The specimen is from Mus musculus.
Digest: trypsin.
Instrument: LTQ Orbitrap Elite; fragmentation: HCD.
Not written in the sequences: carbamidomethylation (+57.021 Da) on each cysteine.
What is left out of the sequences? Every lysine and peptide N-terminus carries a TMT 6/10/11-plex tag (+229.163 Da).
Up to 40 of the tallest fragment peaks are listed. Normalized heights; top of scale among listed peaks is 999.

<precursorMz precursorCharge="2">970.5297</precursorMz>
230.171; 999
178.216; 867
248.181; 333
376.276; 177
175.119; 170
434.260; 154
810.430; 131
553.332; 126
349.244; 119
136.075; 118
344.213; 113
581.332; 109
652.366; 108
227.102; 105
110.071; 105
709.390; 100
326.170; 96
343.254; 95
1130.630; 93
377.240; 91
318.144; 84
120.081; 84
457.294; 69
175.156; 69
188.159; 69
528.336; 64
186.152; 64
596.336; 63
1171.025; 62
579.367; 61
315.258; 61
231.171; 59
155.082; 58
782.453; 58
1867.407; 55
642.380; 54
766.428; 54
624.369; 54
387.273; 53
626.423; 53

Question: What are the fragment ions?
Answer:
120.081 imm F
136.075 imm Y
175.119 y1
230.171 intact tag
318.144 internal PGY
326.170 internal PEV
349.244 a1
377.240 b1
387.273 y3
434.260 b2
553.332 a3
581.332 b3
596.336 y5-NH3
624.369 a4
652.366 b4
709.390 b5
810.430 b6
1130.630 y10

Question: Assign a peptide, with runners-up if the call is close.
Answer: FGFAGTPGYLSPEVLR - 0.99